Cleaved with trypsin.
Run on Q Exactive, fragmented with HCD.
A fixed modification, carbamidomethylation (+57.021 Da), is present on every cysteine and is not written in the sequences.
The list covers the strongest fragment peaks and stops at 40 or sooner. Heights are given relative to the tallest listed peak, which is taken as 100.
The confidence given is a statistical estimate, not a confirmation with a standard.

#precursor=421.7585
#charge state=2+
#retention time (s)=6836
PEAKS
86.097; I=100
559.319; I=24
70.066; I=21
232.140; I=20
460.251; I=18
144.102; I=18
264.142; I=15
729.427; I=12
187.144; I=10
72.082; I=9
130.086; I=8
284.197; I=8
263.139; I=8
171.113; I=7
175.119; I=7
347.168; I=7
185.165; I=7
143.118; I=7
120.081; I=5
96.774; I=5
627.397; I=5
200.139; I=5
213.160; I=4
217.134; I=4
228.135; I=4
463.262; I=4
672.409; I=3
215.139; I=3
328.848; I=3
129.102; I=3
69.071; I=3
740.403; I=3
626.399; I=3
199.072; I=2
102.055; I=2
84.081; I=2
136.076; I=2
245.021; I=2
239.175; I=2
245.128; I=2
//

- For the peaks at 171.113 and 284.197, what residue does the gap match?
  gap=113.084; residue=leucine or isoleucine (L/I); residue mass=113.084

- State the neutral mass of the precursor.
  Using (m/z − 1.00728) × 2, the mass is 841.502 Da.

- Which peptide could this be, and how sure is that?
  {"LGIVLDGR": "confident, 99%"}

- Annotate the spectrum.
    86.097 imm. L/I
  559.319 y5
  232.140 y2
  460.251 y4
  729.427 y7
  72.082 imm. V
  284.197 b3
  171.113 b2
  175.119 y1
  347.168 y3
  185.165 int. IV-CO
  143.118 a2
  213.160 int. IV
  672.409 y6